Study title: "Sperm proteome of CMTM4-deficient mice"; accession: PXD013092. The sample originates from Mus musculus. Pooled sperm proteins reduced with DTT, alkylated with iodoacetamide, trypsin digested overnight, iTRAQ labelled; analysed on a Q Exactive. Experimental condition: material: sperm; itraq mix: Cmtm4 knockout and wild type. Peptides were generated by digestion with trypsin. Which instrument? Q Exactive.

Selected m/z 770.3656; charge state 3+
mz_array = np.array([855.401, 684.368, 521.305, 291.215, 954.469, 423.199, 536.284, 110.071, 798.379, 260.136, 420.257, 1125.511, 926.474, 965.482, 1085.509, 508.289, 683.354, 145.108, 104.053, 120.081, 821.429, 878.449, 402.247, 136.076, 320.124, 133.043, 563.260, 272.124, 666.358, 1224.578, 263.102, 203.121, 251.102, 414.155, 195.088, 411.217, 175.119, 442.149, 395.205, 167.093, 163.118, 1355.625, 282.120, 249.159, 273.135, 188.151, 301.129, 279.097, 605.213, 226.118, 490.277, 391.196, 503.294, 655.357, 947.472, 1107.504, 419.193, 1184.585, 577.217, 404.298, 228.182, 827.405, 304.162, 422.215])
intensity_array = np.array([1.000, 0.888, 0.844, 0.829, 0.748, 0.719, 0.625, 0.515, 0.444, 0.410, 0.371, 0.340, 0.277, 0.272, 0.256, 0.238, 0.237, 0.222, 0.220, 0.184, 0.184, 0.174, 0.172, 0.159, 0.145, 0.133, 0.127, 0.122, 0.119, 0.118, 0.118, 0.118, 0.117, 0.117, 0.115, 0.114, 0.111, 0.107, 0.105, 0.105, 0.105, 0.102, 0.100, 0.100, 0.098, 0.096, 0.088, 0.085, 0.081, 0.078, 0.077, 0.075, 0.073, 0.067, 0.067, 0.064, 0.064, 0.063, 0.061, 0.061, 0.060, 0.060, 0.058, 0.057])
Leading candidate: (+144.10)-N(+0.98)YIFDGVMVC(+57.02)SGHYTEK(+144.10)
Probability: 0.99
Modifications: an iTRAQ 4-plex tag on the N-terminus, deamidation on N1, carbamidomethylation on C10 and an iTRAQ 4-plex tag on K17 | Error: +0.1 ppm | Matched intensity: 90% | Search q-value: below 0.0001 | Stretches of unproven order: none
What each peak is: 291.215 [y1+]; 420.257 [y2+]; 521.305 [y3+]; 684.368 [y4+]; 821.429 [y5+]; 411.217 [y5++]; 878.449 [y6+]; 965.482 [y7+]; 1125.511 [y8+]; 563.260 [y8++]; 1224.578 [y9+]; 1355.625 [y10+]; 260.136 [b1+]; 423.199 [b2+]; 536.284 [b3+]; 683.354 [b4+]; 798.379 [b5+]; 855.401 [b6+]; 954.469 [b7+]; 1085.509 [b8+]; 1184.585 [b9+]; 402.247 [y2-H2O+]; 503.294 [y3-H2O+]; 666.358 [y4-H2O+]; 947.472 [y7-H2O+]; 1107.504 [y8-H2O+]; 395.205 [a2+]; 508.289 [a3+]; 655.357 [a4+]; 827.405 [a6+]; 926.474 [a7+]; 167.093 [internal-GH-CO]; 195.088 [internal-GH]; 263.102 [internal-FD]; 272.124 [internal-DGV]; 273.135 [internal-HY-CO]; 282.120 [internal-SGH]; 301.129 [internal-HY]; 320.124 [internal-FDG]; 419.193 [internal-FDGV]; 442.149 [internal-C(+57.02)SGH]; 104.053 [imm. M]; 110.071 [imm. H]; 120.081 [imm. F]; 133.043 [imm. C(cam)]; 136.076 [imm. Y]; 145.108 [intact tag]